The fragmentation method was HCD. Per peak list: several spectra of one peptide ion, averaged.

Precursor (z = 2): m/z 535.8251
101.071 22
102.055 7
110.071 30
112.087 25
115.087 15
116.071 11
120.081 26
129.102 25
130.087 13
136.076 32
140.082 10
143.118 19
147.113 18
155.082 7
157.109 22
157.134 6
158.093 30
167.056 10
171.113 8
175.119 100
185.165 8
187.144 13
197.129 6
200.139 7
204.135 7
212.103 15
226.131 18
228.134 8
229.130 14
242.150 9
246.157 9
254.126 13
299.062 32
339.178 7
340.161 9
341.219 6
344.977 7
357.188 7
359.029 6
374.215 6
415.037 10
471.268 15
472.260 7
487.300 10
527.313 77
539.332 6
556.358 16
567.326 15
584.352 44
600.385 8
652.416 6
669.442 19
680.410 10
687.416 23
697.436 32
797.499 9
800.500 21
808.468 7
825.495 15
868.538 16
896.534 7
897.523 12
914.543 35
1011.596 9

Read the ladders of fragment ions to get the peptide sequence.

Precursor: m/z 535.8251; charge: 2+; neutral mass: 1069.636 Da.

Series: y; read from: C-terminus; start: water plus a proton (19.018):
y1 175.119: +156.101 = R
y2 246.157: +71.038 = A
y3 374.215: +128.058 = Q
y4 487.300: +113.085 = L/I
y5 600.385: +113.085 = L/I
y6 687.416: +87.031 = S
y7 800.500: +113.084 = L/I
y8 914.543: +114.043 = N
Last y -> MH+ (whole peptide): 156.10 = R

b fragments, read from the N-terminus, starting with one proton (1.007):
b 471.268: +470.261 = an unassigned stretch
b 584.352: +113.084 = L/I
b 697.436: +113.084 = L/I
b 825.495: +128.059 = Q
b 896.534: +71.039 = A
What is left from the last b ion to MH+ less water: 156.10 = R

Matched peptide: RNLSLLQAR. Calculated mass: 1069.636 Da. Telling L from I takes more than these masses.

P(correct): 0.99
What each peak is:
101.071	immonium Q
112.087	immonium R-17
157.109	y1-18
158.093	y1-17
175.119	y1
200.139	NL-28 internal
228.134	NL internal
229.130	y2-17
242.150	LQ internal
246.157	y2
254.126	b2-17
357.188	y3-17
374.215	y3
471.268	b4
487.300	y4
527.313	precursor-17^2
556.358	a5
567.326	b5-17
584.352	b5
600.385	y5
669.442	a6
680.410	b6-17
687.416	y6
697.436	b6
797.499	a7
800.500	y7
808.468	b7-17
825.495	b7
868.538	a8
896.534	b8
897.523	y8-17
914.543	y8